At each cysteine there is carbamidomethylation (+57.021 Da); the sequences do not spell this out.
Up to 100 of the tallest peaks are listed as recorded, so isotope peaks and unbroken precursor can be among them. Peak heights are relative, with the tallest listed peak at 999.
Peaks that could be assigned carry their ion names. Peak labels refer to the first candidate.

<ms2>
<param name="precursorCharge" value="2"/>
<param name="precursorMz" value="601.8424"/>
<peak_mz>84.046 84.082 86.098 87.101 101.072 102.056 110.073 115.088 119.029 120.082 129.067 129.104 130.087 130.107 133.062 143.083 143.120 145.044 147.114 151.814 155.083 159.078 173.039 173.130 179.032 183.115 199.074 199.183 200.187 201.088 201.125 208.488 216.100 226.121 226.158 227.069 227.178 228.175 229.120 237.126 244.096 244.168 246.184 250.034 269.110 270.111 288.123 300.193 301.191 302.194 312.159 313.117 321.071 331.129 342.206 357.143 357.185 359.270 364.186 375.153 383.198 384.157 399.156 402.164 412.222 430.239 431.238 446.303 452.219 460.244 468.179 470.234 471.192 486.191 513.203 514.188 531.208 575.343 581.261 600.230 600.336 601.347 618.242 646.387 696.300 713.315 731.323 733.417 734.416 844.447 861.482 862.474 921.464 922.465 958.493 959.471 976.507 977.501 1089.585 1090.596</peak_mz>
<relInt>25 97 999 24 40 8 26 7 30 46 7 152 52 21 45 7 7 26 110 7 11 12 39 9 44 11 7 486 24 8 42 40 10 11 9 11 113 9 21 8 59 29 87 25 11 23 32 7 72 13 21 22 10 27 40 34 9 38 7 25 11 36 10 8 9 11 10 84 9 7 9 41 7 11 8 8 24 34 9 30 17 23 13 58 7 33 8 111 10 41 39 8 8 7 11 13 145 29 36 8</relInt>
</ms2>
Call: unknown
Precursor neutral mass: 1201.670 Da

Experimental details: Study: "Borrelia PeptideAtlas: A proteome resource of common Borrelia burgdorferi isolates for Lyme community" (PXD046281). Origin (species): Borreliella burgdorferi. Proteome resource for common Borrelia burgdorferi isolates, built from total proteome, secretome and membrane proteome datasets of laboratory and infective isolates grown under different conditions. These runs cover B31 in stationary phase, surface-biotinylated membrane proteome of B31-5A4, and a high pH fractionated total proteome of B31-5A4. Cultured spirochetes; membrane proteins enriched by surface biotinylation, total proteome fractionated by high pH reversed-phase chromatography; tryptic digests analysed by LC-MS/MS (Q Exactive and other instruments). Conditions of this sample: strain: B31; time: stationary phase; method: Q Exactive.